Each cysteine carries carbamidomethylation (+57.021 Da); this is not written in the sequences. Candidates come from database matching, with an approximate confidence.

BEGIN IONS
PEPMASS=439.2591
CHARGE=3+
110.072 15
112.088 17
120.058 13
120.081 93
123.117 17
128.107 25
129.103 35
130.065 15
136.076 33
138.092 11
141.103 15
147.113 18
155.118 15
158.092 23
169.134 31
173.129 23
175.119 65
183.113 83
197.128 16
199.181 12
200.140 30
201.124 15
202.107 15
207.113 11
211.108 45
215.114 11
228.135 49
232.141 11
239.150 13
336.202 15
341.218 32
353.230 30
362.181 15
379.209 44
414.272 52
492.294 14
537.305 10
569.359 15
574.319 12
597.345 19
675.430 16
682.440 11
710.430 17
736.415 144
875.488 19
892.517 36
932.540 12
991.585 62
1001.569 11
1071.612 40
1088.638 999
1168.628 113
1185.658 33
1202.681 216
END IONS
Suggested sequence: INPVRPFIFGR
Estimated confidence: high, 99%
Next best: none close
Modified residues: none; Elemental formula: C63H98N18O13; Monoisotopic mass: 1314.7561 Da; Error: -0.5 ppm; Intensity explained: 74%; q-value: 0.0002; From protein: Hexosyltransferase (Tb03.2H15.430, Q57VH7); Taxon: Trypanosoma brucei; Precursor neutral mass: 1314.755 Da
Peak annotations:
y1 +R 175.119
y2 +G 232.141
y3 +F 379.209
y4 +I 492.294
y6 +PF 736.415
y7 +R 892.517
y8 +V 991.585
y9 +P 1088.638
y10 +N 1202.681
b2 +IN 228.135
y1-NH3 158.092
y2-NH3 215.114
y3-NH3 362.181
y7-NH3 875.488
y9-NH3 1071.612
y10-NH3 1185.658
b2-NH3 211.108
a2 200.140
int PV-CO 169.134
int PV 197.128
int PVR 353.230
imm(R-NH3) 112.088
imm(F) 120.081

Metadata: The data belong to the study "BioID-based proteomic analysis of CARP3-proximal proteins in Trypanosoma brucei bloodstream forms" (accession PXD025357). The sample derives from Trypanosoma brucei. Sample conditions: material: cells; time: bloodstream form. Proteolysis was carried out with trypsin. Data acquired on Q Exactive. Multiply charged fragments may be listed at their singly charged m/z, since the data were charge-deconvoluted.